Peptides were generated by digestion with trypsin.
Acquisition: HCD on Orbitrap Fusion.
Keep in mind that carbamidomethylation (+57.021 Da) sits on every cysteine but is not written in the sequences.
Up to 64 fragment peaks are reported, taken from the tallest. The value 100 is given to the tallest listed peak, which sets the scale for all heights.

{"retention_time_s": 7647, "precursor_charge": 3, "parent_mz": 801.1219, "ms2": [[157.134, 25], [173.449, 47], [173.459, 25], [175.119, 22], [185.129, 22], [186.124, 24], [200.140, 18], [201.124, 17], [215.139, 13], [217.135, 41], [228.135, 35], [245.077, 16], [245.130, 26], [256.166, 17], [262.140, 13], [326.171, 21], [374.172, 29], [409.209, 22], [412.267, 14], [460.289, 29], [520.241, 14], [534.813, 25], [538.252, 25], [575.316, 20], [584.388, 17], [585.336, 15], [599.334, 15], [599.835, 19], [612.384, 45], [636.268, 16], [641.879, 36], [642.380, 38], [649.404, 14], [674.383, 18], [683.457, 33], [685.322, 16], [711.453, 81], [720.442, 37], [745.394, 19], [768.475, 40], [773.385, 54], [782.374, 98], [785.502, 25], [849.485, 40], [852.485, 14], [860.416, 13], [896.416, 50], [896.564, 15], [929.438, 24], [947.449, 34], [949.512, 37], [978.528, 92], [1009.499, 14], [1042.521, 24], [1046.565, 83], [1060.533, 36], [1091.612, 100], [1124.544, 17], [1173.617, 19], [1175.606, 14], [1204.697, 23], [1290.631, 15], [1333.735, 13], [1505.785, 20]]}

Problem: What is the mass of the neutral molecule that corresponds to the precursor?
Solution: From (m/z − 1.00728) × 3 we get 2400.344 Da.

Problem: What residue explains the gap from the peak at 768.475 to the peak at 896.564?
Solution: A residue mass of 128.095, that of lysine (K), matches the observed gap of 128.089.

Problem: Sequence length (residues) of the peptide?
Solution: A total of 22 residues.

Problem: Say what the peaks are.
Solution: {"175.119": "y1 +R", "649.404": "y5", "720.442": "y6 +A", "849.485": "y7 +E", "978.528": "y8 +E", "1091.612": "y9 +I", "1204.697": "y10 +I", "1333.735": "y11 +E", "1505.785": "y13 +GD", "412.267": "b4", "612.384": "b6 +SL", "711.453": "b7 +V", "768.475": "b8 +G", "896.564": "b9 +K", "534.813": "b11^2 +GD", "599.334": "b12^2 +E", "186.124": "y3-H2O^2", "584.388": "a6", "683.457": "a7", "599.835": "b12^2 iso1"}

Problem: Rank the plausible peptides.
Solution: GRVVSLVGKGDEIIEEALFLTR (confident, 99%)

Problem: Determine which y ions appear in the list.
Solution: y1, y5, y6, y7, y8, y9, y10, y11 and y13.

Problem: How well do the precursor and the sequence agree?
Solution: The deviation from the calculated m/z of 801.1198 is +2.6 ppm.